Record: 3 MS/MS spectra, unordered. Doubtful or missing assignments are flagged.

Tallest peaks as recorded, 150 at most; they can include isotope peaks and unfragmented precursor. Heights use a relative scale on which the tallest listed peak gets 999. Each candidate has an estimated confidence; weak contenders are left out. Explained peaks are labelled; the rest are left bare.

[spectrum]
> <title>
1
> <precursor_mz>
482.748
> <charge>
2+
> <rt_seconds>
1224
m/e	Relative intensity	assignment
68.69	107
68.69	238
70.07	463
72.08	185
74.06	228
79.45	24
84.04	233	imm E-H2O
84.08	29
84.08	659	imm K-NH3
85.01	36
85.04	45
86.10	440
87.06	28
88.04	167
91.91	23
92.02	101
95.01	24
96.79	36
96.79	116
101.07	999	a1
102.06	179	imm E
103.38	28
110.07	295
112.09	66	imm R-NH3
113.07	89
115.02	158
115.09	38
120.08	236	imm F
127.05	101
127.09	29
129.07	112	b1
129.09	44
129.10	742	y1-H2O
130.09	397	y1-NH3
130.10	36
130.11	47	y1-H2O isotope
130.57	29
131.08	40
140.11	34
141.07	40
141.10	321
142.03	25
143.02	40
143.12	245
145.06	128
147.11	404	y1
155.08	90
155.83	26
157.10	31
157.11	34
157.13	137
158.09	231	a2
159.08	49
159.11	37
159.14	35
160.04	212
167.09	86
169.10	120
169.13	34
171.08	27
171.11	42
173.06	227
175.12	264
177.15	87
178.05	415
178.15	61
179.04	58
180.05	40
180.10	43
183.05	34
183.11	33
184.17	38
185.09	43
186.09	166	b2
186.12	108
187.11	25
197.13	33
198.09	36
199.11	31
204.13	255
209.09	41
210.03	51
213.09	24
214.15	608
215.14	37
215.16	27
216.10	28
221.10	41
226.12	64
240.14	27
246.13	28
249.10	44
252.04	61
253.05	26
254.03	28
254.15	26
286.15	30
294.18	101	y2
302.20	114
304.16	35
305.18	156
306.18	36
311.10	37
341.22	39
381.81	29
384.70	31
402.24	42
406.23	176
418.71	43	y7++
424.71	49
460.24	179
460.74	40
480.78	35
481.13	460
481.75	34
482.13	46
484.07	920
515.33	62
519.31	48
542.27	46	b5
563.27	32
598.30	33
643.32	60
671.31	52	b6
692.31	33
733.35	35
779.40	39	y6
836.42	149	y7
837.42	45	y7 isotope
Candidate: (cam)-AGAEREFK - unlikely, 35%; alternatively other - likely, 65%

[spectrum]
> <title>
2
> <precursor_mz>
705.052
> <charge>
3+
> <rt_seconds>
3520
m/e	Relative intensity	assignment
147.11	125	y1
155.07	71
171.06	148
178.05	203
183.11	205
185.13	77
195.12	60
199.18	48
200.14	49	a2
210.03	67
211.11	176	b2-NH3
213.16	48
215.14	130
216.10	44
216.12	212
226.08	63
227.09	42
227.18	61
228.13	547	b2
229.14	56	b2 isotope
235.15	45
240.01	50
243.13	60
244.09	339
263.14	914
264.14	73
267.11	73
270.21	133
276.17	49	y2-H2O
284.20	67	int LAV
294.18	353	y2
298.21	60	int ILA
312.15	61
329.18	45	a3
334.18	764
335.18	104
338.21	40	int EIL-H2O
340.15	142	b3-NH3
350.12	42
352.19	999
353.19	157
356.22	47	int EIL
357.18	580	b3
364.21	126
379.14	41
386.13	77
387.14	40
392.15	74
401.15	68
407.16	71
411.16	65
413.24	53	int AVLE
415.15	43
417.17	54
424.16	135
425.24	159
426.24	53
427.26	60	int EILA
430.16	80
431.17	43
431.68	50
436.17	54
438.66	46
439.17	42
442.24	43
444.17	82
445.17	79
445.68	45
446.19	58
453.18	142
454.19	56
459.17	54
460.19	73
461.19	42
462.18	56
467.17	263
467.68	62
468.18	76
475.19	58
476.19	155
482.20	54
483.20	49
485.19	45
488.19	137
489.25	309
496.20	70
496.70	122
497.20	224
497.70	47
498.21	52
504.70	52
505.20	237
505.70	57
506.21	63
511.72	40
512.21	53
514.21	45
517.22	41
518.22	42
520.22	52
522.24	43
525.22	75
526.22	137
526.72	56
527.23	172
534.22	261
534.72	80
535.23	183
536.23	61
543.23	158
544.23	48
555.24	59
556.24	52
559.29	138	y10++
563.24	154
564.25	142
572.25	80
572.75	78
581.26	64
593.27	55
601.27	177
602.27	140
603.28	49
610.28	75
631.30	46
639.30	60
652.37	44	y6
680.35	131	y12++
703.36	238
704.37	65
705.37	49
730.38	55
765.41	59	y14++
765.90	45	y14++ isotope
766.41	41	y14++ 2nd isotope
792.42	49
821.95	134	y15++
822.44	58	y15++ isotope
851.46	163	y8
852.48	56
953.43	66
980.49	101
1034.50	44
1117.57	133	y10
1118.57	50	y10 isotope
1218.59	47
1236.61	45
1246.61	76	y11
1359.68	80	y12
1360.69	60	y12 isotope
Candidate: INEILAVLEHEAQSSALFK selected as M+1 - confident, 99%
Calculated mass: 2111.1263 Da
Order not fixed by the main ion series: I1-N2, A6-V7, H10-E11, A12-Q13, S14-L17

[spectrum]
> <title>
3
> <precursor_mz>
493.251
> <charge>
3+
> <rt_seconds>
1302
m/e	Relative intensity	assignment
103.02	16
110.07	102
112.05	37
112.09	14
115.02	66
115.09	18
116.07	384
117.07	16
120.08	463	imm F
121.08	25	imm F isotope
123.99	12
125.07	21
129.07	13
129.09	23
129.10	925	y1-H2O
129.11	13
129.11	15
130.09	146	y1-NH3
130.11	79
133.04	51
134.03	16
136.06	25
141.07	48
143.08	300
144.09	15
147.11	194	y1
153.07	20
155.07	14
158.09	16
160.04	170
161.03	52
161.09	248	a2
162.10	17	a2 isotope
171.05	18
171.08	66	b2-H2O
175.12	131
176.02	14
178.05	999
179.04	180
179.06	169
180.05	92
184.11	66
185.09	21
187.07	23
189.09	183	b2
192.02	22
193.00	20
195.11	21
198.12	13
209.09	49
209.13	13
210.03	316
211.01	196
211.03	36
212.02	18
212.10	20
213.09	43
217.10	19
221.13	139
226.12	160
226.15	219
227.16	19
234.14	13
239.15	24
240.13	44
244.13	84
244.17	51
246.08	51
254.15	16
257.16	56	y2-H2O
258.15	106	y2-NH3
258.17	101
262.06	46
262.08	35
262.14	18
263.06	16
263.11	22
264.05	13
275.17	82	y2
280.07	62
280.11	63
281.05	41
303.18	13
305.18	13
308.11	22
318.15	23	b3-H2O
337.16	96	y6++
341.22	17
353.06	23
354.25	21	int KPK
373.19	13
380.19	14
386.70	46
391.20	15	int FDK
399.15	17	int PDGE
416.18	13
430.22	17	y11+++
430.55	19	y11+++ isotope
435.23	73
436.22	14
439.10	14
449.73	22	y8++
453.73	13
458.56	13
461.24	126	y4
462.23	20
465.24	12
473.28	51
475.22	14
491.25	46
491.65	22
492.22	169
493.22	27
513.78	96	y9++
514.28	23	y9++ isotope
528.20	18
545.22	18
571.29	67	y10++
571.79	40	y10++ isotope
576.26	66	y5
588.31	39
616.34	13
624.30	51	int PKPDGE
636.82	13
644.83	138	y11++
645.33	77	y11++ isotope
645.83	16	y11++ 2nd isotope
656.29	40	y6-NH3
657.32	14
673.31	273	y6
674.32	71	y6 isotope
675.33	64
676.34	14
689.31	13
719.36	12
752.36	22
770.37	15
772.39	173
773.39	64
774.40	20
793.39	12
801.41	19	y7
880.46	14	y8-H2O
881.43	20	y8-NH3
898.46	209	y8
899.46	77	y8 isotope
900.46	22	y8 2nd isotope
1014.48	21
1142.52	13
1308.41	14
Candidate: STFDKPKPDGEQK selected as M+1 - confident, 99%
Calculated mass: 1475.7256 Da
Order not fixed by the main ion series: S1-T2, G10-E11

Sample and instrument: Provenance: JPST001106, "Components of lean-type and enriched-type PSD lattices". The study purifies postsynaptic density lattices from rat forebrain synaptic plasma membranes using different octylglucoside detergent concentrations, giving enriched-type and lean-type preparations. Shotgun proteomics of detergent-soluble and insoluble fractions identifies a minimum essential cytoskeleton, tubulin-based, and associated non-essential proteins. Synaptic plasma membrane treated with octylglucoside; chloroform/methanol precipitation; MPEX PTS-soluble and insoluble fractions; reduction, alkylation, trypsin digestion; C18 cleanup; Easy nLC1000 with Q Exactive Plus; Mascot search against rat SwissProt. Recorded for this sample: organism: Rattus norvegicus. Digestion was done with trypsin. MS2 fragmentation method: HCD.